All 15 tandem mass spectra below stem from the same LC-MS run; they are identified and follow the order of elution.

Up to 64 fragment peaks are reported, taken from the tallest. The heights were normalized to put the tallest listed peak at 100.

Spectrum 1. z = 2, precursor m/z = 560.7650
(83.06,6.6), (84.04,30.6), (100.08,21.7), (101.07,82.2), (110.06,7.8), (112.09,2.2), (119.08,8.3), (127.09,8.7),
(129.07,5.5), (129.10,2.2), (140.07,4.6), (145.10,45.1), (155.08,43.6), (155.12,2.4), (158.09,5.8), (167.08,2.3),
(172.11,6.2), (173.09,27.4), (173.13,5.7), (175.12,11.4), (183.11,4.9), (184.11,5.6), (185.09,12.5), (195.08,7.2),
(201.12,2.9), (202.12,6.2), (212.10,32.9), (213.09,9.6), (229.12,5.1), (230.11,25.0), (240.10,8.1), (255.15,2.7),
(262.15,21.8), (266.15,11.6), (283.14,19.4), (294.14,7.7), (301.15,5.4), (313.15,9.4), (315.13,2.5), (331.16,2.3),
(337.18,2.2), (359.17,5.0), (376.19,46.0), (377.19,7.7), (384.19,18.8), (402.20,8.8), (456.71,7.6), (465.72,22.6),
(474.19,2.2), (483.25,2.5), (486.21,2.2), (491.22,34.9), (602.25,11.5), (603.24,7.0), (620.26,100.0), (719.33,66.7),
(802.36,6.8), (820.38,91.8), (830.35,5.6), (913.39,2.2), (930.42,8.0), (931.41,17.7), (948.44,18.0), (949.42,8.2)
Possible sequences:
- ATQTVEDNSR (prob. 99%)
Explained intensity: 83%
Ions assigned: 84.04 is E-H2O immonium | 101.07 is Q immonium | 112.09 is R-NH3 immonium | 145.10 is a2 | 155.08 is b2-H2O | 158.09 is y1-NH3 | 173.09 is b2 | 173.13 is internal TV-CO | 175.12 is y1 | 183.11 is internal TV-H2O | 201.12 is internal TV | 202.12 is internal TQ-CO | 212.10 is internal TQ-H2O | 229.12 is internal VE | 230.11 is internal TQ | 262.15 is y2 | 283.14 is b3-H2O | 301.15 is b3 | 313.15 is internal TQT-H2O | 331.16 is internal TQT | 359.17 is y3-NH3 | 376.19 is y3 | 384.19 is b4-H2O | 402.20 is b4 | 465.72 is y8-H2O++ | 474.19 is y4-NH3 | 483.25 is b5-H2O | 491.22 is y4 | 602.25 is y5-H2O | 603.24 is y5-NH3 | 620.26 is y5 | 719.33 is y6 | 802.36 is y7-H2O | 820.38 is y7 | 930.42 is y8-H2O | 931.41 is y8-NH3 | 948.44 is y8

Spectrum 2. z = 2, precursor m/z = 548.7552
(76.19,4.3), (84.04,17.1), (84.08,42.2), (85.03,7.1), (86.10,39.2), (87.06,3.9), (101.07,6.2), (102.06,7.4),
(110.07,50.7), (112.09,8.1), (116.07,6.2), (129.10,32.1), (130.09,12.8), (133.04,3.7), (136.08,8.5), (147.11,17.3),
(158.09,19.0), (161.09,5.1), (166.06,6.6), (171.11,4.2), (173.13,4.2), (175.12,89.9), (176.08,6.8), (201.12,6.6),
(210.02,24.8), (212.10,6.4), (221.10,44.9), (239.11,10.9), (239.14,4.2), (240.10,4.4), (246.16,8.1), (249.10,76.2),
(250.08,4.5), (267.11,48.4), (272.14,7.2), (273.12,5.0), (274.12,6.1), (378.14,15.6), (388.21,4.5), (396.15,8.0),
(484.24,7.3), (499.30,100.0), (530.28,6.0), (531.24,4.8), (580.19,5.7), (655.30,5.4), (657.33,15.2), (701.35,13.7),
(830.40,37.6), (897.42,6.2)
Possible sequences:
- EHESDPNLR (prob. 99%)
Explained intensity: 63%
Ions assigned: 84.04 is E-H2O immonium | 86.10 is L/I immonium | 87.06 is N immonium | 102.06 is a1 | 110.07 is H immonium | 112.09 is R-NH3 immonium | 158.09 is y1-NH3 | 175.12 is y1 | 212.10 is internal PN | 239.11 is a2 | 249.10 is b2-H2O | 267.11 is b2 | 378.14 is b3-H2O | 396.15 is b3 | 484.24 is y8++ | 499.30 is y4 | 580.19 is b5-H2O | 701.35 is y6 | 830.40 is y7

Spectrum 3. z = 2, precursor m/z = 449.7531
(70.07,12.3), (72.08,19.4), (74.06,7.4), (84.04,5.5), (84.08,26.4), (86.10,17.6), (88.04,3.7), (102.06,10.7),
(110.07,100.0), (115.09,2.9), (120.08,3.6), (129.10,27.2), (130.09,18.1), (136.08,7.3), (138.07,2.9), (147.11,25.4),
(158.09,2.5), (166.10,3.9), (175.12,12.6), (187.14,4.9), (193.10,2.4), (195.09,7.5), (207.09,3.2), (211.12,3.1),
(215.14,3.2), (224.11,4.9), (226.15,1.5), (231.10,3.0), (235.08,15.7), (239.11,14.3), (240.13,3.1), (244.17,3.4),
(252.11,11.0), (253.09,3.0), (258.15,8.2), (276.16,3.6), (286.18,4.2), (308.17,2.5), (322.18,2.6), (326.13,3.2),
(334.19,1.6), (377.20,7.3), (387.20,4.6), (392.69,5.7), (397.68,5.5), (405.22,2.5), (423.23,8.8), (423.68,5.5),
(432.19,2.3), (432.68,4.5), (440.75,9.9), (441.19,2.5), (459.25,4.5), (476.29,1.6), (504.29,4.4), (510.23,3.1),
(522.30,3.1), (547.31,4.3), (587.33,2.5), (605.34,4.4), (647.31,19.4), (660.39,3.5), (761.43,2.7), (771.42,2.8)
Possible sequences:
- HTIAVTEK (prob. 99%)
Explained intensity: 68%
Ions assigned: 72.08 is V immonium | 74.06 is T immonium | 84.04 is E-H2O immonium | 84.08 is K-NH3 immonium | 86.10 is L/I immonium | 102.06 is E immonium | 110.07 is H immonium | 129.10 is y1-H2O | 130.09 is y1-NH3 | 147.11 is y1 | 187.14 is internal TI-CO | 211.12 is a2 | 215.14 is internal TI | 231.10 is internal TE | 239.11 is b2 | 258.15 is y2-H2O | 276.16 is y2 | 286.18 is internal TIA | 322.18 is y6-NH3++ | 334.19 is b3-H2O | 377.20 is y3 | 405.22 is b4-H2O | 423.23 is b4 | 440.75 is precursor-H2O++ | 459.25 is y4-NH3 | 504.29 is b5-H2O | 522.30 is b5 | 547.31 is y5 | 605.34 is b6-H2O | 660.39 is y6 | 761.43 is y7

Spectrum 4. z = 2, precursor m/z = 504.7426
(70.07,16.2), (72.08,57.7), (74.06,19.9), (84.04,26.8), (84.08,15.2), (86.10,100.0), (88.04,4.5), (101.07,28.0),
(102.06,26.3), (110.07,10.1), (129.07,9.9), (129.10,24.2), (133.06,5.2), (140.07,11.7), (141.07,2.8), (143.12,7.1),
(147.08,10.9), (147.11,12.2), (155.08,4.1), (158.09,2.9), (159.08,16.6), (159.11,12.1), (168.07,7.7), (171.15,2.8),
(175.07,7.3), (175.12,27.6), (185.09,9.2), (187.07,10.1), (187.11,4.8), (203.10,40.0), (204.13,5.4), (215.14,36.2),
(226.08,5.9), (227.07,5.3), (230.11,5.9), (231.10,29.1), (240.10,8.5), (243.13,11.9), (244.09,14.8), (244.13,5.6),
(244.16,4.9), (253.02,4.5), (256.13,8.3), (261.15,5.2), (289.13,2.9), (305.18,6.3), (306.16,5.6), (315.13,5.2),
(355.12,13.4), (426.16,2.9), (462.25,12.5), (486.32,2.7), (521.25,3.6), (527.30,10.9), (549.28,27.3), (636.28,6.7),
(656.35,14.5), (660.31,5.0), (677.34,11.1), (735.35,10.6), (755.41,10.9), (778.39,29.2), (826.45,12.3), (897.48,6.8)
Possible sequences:
- TETQSGVMR (prob. 99%)
Explained intensity: 40%
Ions assigned: 72.08 is V immonium | 74.06 is a1 | 84.04 is E-H2O immonium | 101.07 is Q immonium | 102.06 is E immonium | 158.09 is y1-NH3 | 175.12 is y1 | 203.10 is a2 | 231.10 is b2 | 289.13 is y2-NH3 | 306.16 is y2 | 462.25 is y4 | 549.28 is y5 | 660.31 is y6-NH3 | 677.34 is y6 | 778.39 is y7
Likely also present: LEQDQAAVESHKR, charge 3, m/z 504.26; its peaks: 243.13 is b2 | 527.30 is y4 | 656.35 is y5 | 755.41 is y6 | 826.45 is y7

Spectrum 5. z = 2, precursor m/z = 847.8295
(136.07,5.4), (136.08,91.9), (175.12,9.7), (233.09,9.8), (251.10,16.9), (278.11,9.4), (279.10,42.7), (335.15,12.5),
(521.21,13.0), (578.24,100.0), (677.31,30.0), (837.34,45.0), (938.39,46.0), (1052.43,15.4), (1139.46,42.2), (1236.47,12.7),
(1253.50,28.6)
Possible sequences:
- YDYNSNTC[Carbamidomethyl]VGGEC[Carbamidomethyl]R (prob. 99%)
Explained intensity: 97% | From protein: Pathosis-related protein 1 (PR1-8, K7M9X3)
Ions assigned: 136.08 is Y immonium | 175.12 is y1 | 251.10 is a2 | 278.11 is internal YN | 279.10 is b2 | 335.15 is y2 | 521.21 is y4 | 578.24 is y5 | 677.31 is y6 | 837.34 is y7 | 938.39 is y8 | 1052.43 is y9 | 1139.46 is y10 | 1236.47 is y11-NH3 | 1253.50 is y11

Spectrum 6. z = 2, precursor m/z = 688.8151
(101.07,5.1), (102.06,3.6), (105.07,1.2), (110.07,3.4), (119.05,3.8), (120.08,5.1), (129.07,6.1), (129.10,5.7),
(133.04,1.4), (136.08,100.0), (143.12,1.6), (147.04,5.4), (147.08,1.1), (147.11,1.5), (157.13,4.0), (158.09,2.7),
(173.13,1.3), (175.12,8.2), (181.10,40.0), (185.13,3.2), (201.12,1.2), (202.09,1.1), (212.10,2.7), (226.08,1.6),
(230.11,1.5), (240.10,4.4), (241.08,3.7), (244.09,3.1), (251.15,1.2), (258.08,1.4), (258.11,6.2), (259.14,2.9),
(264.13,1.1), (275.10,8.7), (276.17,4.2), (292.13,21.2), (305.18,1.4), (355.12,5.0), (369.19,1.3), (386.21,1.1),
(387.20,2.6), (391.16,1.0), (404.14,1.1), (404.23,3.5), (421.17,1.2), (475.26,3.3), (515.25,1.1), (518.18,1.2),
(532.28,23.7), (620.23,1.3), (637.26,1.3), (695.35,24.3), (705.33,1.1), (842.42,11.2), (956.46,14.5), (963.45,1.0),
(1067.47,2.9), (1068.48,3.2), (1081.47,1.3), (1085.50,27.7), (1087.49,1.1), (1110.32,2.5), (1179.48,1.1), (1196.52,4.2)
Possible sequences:
- YQENFYGAQTR (prob. 99%)
Explained intensity: 74% | From protein: Uncharacterized protein (LOC100500267, C6T172)
Ions assigned: 101.07 is Q immonium | 102.06 is E immonium | 120.08 is F immonium | 129.07 is internal GA | 136.08 is Y immonium | 158.09 is y1-NH3 | 175.12 is y1 | 212.10 is internal QT-H2O | 226.08 is internal EN-H2O | 230.11 is internal QT | 240.10 is internal QE-H2O | 244.09 is internal EN | 258.11 is internal QE | 259.14 is y2-NH3 | 264.13 is a2 | 275.10 is b2-NH3 | 276.17 is y2 | 292.13 is b2 | 386.21 is y3-H2O | 387.20 is y3-NH3 | 391.16 is internal ENF | 404.14 is b3-NH3 | 404.23 is y3 | 421.17 is b3 | 475.26 is y4 | 515.25 is y5-NH3 | 518.18 is b4-NH3 | 532.28 is y5 | 695.35 is y6 | 842.42 is y7 | 956.46 is y8 | 1068.48 is y9-NH3 | 1085.50 is y9

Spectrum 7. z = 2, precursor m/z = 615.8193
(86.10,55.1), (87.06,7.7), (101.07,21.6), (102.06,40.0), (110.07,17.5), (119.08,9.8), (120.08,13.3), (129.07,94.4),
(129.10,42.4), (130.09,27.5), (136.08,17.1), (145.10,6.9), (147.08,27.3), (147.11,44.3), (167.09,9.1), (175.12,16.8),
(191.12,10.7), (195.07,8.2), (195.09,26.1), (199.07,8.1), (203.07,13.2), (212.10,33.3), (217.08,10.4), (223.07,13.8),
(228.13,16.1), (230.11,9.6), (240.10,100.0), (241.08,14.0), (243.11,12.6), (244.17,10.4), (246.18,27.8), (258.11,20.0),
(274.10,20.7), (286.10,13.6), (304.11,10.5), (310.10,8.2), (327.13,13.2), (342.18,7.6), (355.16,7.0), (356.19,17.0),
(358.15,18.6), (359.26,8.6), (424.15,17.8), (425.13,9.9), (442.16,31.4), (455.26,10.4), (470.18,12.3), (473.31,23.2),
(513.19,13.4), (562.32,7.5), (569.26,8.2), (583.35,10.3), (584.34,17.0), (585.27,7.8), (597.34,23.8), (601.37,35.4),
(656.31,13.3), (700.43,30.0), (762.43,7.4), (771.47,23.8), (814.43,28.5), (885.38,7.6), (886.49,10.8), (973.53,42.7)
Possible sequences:
- EQSDAVQNIVK (prob. 99%)
Explained intensity: 58% | From protein: Alpha-mannosidase (LOC100798150, I1JXQ5)
Ions assigned: 86.10 is L/I immonium | 87.06 is N immonium | 101.07 is Q immonium | 102.06 is a1 | 129.10 is y1-H2O | 130.09 is y1-NH3 | 147.11 is y1 | 203.07 is internal SD | 228.13 is internal VQ | 230.11 is a2 | 240.10 is b2-H2O | 241.08 is b2-NH3 | 243.11 is internal QN | 246.18 is y2 | 258.11 is b2 | 274.10 is internal SDA | 327.13 is b3-H2O | 342.18 is internal VQN | 356.19 is internal QNI | 359.26 is y3 | 442.16 is b4-H2O | 455.26 is internal VQNI | 473.31 is y4 | 513.19 is b5-H2O | 584.34 is y5-NH3 | 601.37 is y5 | 700.43 is y6 | 771.47 is y7 | 886.49 is y8 | 973.53 is y9

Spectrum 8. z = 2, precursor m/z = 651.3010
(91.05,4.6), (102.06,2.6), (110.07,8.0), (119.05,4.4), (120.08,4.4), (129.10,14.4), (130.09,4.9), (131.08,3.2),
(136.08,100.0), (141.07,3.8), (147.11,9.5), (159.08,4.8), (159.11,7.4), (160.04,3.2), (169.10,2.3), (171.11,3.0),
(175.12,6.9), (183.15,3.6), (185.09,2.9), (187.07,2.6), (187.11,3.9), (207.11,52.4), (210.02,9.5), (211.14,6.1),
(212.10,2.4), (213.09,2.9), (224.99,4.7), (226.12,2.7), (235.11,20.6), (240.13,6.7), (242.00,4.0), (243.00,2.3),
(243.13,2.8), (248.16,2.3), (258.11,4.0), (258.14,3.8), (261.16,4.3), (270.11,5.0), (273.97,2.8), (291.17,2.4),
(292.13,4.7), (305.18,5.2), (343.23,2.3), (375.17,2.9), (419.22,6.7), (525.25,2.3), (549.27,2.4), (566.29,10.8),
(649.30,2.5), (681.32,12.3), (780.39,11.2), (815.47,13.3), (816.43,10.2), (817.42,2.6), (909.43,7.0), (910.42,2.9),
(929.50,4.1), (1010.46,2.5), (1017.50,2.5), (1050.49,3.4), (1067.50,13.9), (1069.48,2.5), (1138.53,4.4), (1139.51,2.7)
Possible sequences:
- YAGTEVDFNGTK (prob. 99%)
Explained intensity: 64% | From protein: 20 kDa chaperonin, chloroplastic (LOC100814751, C6TNA3)
Ions assigned: 102.06 is E immonium | 120.08 is F immonium | 129.10 is y1-H2O | 130.09 is y1-NH3 | 131.08 is internal GT-CO | 136.08 is Y immonium | 141.07 is internal GT-H2O | 147.11 is y1 | 159.08 is internal GT | 207.11 is a2 | 235.11 is b2 | 248.16 is y2 | 292.13 is b3 | 305.18 is y3 | 375.17 is b4-H2O | 419.22 is y4 | 525.25 is y10-H2O++ | 549.27 is y5-NH3 | 566.29 is y5 | 681.32 is y6 | 780.39 is y7 | 909.43 is y8 | 1067.50 is y10 | 1138.53 is y11

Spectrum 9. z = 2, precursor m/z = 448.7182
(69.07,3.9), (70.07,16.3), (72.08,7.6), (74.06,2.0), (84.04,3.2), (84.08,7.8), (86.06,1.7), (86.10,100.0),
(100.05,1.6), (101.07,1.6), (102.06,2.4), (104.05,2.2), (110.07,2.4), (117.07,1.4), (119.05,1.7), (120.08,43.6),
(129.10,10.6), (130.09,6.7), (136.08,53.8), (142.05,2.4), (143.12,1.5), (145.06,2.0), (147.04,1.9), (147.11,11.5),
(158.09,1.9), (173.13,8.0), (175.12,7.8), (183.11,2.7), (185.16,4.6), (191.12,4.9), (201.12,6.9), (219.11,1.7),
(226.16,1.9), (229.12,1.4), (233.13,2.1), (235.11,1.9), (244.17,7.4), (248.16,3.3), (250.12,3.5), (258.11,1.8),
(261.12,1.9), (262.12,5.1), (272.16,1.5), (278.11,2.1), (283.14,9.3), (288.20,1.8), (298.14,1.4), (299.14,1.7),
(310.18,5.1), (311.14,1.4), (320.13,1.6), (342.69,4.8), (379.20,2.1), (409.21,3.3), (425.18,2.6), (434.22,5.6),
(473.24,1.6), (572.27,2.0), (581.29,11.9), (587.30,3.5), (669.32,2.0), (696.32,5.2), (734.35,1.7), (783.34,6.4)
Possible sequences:
- ISDFGMAR (prob. 99%)
Explained intensity: 47%
Ions assigned: 86.10 is L/I immonium | 104.05 is M immonium | 120.08 is F immonium | 158.09 is y1-NH3 | 173.13 is a2 | 175.12 is y1 | 183.11 is b2-H2O | 201.12 is b2 | 298.14 is b3-H2O | 320.13 is internal DFG | 434.22 is y4 | 581.29 is y5 | 696.32 is y6 | 783.34 is y7

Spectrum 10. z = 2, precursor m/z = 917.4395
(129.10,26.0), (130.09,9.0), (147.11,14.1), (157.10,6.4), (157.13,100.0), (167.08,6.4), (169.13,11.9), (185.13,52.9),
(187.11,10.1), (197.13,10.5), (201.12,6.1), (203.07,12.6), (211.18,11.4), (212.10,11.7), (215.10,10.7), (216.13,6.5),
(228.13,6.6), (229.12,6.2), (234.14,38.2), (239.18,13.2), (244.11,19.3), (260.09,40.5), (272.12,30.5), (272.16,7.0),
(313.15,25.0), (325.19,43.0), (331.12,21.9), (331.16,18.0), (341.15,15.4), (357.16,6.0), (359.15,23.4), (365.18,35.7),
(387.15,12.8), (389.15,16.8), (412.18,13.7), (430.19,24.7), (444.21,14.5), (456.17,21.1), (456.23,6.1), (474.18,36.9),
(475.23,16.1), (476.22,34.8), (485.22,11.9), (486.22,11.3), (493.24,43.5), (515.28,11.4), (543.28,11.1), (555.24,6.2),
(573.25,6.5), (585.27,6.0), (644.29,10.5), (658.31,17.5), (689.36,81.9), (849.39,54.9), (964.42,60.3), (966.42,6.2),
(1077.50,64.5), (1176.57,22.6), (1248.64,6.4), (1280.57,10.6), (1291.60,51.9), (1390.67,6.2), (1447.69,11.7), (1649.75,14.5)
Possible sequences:
- AISDGVDVLDC[Carbamidomethyl]PVQMSK (prob. 99%)
Explained intensity: 78%
Ions assigned: 129.10 is y1-H2O | 130.09 is y1-NH3 | 147.11 is y1 | 157.10 is internal GV | 157.13 is a2 | 169.13 is internal PV-CO | 185.13 is b2 | 187.11 is internal VD-CO | 197.13 is internal PV | 201.12 is internal IS | 203.07 is internal SD | 215.10 is internal VD | 216.13 is y2-H2O | 228.13 is internal VQ | 229.12 is internal LD | 234.14 is y2 | 260.09 is internal SDG | 272.12 is internal DGV | 272.16 is b3 | 325.19 is internal PVQ | 357.16 is internal C[Carbamidomethyl]PV | 359.15 is internal SDGV | 365.18 is y3 | 387.15 is internal DGVD | 389.15 is internal LDC[Carbamidomethyl] | 444.21 is b5 | 456.23 is internal PVQM | 475.23 is y4-H2O | 476.22 is y4-NH3 | 485.22 is internal C[Carbamidomethyl]PVQ | 493.24 is y4 | 515.28 is a6 | 543.28 is b6 | 658.31 is b7 | 689.36 is y6 | 849.39 is y7 | 964.42 is y8 | 1077.50 is y9 | 1176.57 is y10 | 1291.60 is y11 | 1390.67 is y12 | 1447.69 is y13 | 1649.75 is y15

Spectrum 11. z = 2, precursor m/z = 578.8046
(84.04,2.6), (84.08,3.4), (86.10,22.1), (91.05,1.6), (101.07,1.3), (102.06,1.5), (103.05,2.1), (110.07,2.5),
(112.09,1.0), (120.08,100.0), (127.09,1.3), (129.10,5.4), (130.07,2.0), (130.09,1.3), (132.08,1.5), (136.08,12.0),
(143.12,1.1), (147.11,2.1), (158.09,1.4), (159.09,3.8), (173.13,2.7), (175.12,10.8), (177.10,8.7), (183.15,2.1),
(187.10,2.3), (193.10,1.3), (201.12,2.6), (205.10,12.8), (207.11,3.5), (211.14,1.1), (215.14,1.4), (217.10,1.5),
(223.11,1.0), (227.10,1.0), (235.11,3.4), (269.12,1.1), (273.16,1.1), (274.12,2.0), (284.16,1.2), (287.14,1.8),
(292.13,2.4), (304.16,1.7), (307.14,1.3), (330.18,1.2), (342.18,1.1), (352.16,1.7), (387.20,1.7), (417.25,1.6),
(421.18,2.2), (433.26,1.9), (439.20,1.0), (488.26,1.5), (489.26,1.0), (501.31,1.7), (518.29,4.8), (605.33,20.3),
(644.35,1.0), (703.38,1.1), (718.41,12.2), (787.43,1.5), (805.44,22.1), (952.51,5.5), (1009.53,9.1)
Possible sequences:
- FGFSLSTIER (prob. 99%)
Explained intensity: 79%
Ions assigned: 84.04 is E-H2O immonium | 86.10 is L/I immonium | 102.06 is E immonium | 112.09 is R-NH3 immonium | 120.08 is F immonium | 158.09 is y1-NH3 | 173.13 is internal SL-CO | 175.12 is y1 | 177.10 is a2 | 201.12 is internal SL | 205.10 is b2 | 207.11 is internal FS-CO | 215.14 is internal TI | 217.10 is internal FS-H2O | 235.11 is internal FS | 274.12 is internal GFS-H2O | 287.14 is y2-NH3 | 292.13 is internal GFS | 304.16 is y2 | 352.16 is b3 | 421.18 is b4-H2O | 439.20 is b4 | 518.29 is y4 | 605.33 is y5 | 718.41 is y6 | 787.43 is y7-H2O | 805.44 is y7 | 952.51 is y8 | 1009.53 is y9

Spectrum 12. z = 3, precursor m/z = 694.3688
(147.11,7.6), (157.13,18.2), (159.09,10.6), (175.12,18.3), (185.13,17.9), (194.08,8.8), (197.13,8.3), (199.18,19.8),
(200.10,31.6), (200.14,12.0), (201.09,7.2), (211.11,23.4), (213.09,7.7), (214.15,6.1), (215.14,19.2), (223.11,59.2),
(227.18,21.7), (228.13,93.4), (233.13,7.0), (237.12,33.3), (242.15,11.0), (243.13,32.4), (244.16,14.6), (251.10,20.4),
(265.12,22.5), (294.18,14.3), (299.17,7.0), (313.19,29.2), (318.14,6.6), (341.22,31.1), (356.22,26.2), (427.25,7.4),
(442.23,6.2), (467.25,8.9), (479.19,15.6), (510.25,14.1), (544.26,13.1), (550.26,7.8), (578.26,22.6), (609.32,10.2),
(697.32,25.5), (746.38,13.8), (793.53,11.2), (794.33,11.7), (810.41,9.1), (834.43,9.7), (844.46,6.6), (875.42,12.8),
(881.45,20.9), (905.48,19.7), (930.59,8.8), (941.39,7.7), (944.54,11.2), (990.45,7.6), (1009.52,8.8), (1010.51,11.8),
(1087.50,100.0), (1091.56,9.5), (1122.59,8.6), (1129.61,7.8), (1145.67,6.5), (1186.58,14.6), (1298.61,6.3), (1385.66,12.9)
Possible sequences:
- VQLLEIAQVPDEHVSEFK (prob. 99%)
Explained intensity: 44% | From protein: UTP--glucose-1-phosphate uridylyltransferase (LOC100794066, I1LM73)
Ions assigned: 147.11 is y1 | 200.14 is a2 | 211.11 is b2-NH3 | 228.13 is b2 | 294.18 is y2 | 299.17 is internal AQV | 313.19 is internal IAQ | 341.22 is b3 | 356.22 is internal LLE | 427.25 is internal LEIA | 442.23 is internal EIAQ | 479.19 is internal PDEH | 510.25 is y4 | 544.26 is y9++ | 578.26 is internal PDEHV | 609.32 is y5 | 746.38 is y6 | 875.42 is y7 | 990.45 is y8 | 1087.50 is y9 | 1186.58 is y10 | 1385.66 is y12

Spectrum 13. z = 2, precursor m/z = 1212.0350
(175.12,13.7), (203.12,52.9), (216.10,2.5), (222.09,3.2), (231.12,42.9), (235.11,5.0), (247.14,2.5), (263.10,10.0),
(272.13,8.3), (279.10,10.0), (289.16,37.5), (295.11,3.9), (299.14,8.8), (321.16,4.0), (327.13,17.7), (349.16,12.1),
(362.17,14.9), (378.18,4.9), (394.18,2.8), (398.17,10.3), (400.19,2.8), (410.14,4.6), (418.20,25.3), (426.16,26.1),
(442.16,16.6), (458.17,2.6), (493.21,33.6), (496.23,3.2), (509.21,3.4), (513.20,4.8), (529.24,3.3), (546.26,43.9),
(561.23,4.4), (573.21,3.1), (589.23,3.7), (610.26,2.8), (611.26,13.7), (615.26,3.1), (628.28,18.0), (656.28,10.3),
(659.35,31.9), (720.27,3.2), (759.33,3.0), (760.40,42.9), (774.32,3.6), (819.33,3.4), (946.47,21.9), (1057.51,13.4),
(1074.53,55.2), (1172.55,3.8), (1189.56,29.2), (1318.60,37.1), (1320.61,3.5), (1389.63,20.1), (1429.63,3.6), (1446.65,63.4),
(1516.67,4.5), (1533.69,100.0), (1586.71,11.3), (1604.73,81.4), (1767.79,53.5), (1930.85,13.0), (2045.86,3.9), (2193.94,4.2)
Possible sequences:
- MVFDYYASGAEDQWTLQENR (prob. 99%)
Explained intensity: 92%
Ions assigned: 175.12 is y1 | 203.12 is a2 | 216.10 is internal ASG | 231.12 is b2 | 235.11 is internal YA | 247.14 is internal VF | 263.10 is internal FD | 272.13 is y2-NH3 | 279.10 is internal DY | 289.16 is y2 | 299.14 is internal YY-CO | 327.13 is internal YY | 362.17 is internal VFD | 378.18 is b3 | 398.17 is internal YYA | 400.19 is y3-H2O | 418.20 is y3 | 426.16 is internal FDY | 442.16 is internal DYY | 493.21 is b4 | 513.20 is internal DYYA | 529.24 is y4-NH3 | 546.26 is y4 | 589.23 is internal FDYY | 628.28 is a5 | 656.28 is b5 | 659.35 is y5 | 760.40 is y6 | 819.33 is b6 | 946.47 is y7 | 1057.51 is y8-NH3 | 1074.53 is y8 | 1189.56 is y9 | 1318.60 is y10 | 1389.63 is y11 | 1429.63 is y12-NH3 | 1446.65 is y12 | 1516.67 is y13-NH3 | 1533.69 is y13 | 1586.71 is y14-H2O | 1604.73 is y14 | 1767.79 is y15 | 1930.85 is y16 | 2045.86 is y17

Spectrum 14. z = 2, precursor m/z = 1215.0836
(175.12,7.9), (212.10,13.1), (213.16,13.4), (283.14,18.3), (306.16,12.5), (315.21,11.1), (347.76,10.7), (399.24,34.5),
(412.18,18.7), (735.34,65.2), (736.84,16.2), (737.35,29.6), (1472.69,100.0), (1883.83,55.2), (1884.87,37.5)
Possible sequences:
- LVWFPNAEPPEWLDGSMIGDR (prob. 90%)
Explained intensity: 77%
Ions assigned: 175.12 is y1 | 212.10 is internal PN | 213.16 is b2 | 283.14 is internal PNA | 399.24 is b3 | 412.18 is internal PNAE | 735.34 is y7 | 736.84 is y13++ | 1472.69 is y13 | 1883.83 is y17

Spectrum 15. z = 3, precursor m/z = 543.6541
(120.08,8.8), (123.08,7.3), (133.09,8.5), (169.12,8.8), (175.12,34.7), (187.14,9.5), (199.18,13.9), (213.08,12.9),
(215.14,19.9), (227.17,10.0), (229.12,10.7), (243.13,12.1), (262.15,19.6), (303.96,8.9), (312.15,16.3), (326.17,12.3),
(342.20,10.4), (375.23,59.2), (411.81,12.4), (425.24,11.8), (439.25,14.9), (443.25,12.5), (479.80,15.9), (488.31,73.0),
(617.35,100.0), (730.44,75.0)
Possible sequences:
- ETLIDLTIIEILSR (prob. 90%)
Explained intensity: 84%
Ions assigned: 175.12 is y1 | 187.14 is internal TL-CO | 199.18 is internal LI-CO | 213.08 is b2-H2O | 215.14 is internal TL | 227.17 is internal LI | 229.12 is internal ID | 243.13 is internal IE | 262.15 is y2 | 326.17 is b3-H2O | 342.20 is internal LID | 375.23 is y3 | 439.25 is b4-H2O | 443.25 is internal TLID | 488.31 is y4 | 617.35 is y5 | 730.44 is y6

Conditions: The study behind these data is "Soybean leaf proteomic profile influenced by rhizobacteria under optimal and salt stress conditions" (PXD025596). The sample was taken from Glycine max. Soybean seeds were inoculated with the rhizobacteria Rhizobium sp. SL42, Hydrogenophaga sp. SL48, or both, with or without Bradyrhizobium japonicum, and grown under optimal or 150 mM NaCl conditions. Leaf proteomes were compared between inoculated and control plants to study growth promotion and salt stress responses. Enzymatic digestion was performed using trypsin. Acquisition instrument: Q Exactive HF.